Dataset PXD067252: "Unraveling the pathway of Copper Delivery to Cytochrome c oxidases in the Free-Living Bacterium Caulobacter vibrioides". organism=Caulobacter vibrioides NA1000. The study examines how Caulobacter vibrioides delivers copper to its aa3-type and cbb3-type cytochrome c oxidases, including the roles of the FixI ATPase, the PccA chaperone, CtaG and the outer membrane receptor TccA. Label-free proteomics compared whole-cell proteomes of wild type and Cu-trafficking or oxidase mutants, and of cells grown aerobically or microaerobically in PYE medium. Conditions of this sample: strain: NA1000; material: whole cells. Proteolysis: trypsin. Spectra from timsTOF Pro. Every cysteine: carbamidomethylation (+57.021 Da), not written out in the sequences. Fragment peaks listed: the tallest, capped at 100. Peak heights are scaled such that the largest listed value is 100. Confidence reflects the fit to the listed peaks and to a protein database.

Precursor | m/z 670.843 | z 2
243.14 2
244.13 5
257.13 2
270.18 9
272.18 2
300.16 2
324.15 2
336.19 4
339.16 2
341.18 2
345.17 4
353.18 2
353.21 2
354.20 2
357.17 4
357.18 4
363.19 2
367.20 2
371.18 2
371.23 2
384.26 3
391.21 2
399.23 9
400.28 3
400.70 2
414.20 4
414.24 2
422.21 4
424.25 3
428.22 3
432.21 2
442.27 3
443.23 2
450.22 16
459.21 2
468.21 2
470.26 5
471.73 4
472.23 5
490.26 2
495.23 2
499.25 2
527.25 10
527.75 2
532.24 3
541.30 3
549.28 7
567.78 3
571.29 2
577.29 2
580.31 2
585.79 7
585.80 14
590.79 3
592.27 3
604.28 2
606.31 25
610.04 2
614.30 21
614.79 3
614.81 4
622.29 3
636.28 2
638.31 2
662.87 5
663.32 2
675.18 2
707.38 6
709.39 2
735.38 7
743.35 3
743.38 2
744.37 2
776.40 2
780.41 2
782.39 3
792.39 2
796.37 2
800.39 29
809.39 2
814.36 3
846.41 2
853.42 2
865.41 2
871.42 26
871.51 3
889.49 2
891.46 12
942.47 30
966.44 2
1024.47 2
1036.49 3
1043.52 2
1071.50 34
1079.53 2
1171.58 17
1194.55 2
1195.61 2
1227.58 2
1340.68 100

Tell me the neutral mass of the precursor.
From (m/z − 1.00728) × 2 we get 1339.671 Da.

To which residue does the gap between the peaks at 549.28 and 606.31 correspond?
The separation is 57.03, consistent with glycine (G) at residue mass 57.02.

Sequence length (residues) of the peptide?
14 residues long.

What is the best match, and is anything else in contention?
IGVEAAGHGVSTDK (prob. 99%)

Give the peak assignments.
| m/z | ion |
|---|---|
| 363.19 | y3 |
| 450.22 | y4 |
| 549.28 | y5 |
| 606.31 | y6 |
| 743.38 | y7 |
| 800.39 | y8 |
| 400.70 | y8++ |
| 871.42 | y9 |
| 942.47 | y10 |
| 471.73 | y10++ |
| 1071.50 | y11 |
| 585.80 | y12++ |
| 1227.58 | y13 |
| 614.30 | y13++ |
| 270.18 | b3 |
| 399.23 | b4 |
| 470.26 | b5 |
| 541.30 | b6 |
| 735.38 | b8 |
| 792.39 | b9 |
| 891.46 | b10 |
| 1079.53 | b12 |
| 244.13 | y2-H2O |
| 345.17 | y3-H2O |
| 432.21 | y4-H2O |
| 782.39 | y8-H2O |
| 853.42 | y9-H2O |
| 527.25 | y11-H2O++ |
| 527.75 | y11-NH3++ |
| 577.29 | y12-NH3++ |
| 580.31 | b7-H2O |
| 371.23 | a4 |
| 707.38 | a8 |
| 1340.68 | precursor |
| 357.18 | internal-GVEA |

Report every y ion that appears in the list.
y3, y4, y5, y6, y7, y8, y9, y10, y11, y12 and y13.